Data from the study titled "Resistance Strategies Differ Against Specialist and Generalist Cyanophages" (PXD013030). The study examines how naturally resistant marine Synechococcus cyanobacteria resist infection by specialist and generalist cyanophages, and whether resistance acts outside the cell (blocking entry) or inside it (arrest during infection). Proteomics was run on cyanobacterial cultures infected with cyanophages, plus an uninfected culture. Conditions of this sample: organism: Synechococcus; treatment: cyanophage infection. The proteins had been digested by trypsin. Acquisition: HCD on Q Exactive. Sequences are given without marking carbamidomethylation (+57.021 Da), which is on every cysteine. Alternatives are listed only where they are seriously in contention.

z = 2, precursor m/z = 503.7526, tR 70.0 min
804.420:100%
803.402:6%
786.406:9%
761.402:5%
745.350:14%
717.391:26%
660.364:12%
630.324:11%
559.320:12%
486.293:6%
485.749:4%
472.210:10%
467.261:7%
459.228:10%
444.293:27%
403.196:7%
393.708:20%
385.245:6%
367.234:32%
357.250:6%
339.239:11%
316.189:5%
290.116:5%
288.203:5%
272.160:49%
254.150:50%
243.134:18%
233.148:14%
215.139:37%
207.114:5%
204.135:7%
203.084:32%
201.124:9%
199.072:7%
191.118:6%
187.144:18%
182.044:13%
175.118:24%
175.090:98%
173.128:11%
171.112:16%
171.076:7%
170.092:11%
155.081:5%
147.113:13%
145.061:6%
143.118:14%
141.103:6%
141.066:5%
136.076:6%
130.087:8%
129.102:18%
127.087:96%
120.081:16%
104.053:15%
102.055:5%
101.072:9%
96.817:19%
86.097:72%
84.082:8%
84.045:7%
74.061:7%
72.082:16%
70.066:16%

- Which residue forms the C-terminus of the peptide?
  That is arginine (R).

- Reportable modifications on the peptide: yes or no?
  No.

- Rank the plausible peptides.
  AMSGTDGLVR
Est. probability: 0.99
Not ruled out: none found

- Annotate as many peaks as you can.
  72.082: imm(V)
74.061: imm(T)
86.097: imm(L/I)
104.053: imm(M)
143.118: internal GL-CO
145.061: internal SG
171.112: internal GL
175.090: a(2)+
175.118: y(1)+
203.084: b(2)+
290.116: b(3)+
393.708: y(8)-H2O++
444.293: y(4)+
459.228: y(9)-H2O++
559.320: y(5)+
660.364: y(6)+
717.391: y(7)+
786.406: y(8)-H2O+
804.420: y(8)+

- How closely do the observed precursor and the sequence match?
  The calculated m/z equals 503.7529; accordingly, the error equals -0.7 ppm.

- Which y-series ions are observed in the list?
  y1, y4, y5, y6, y7 and y8.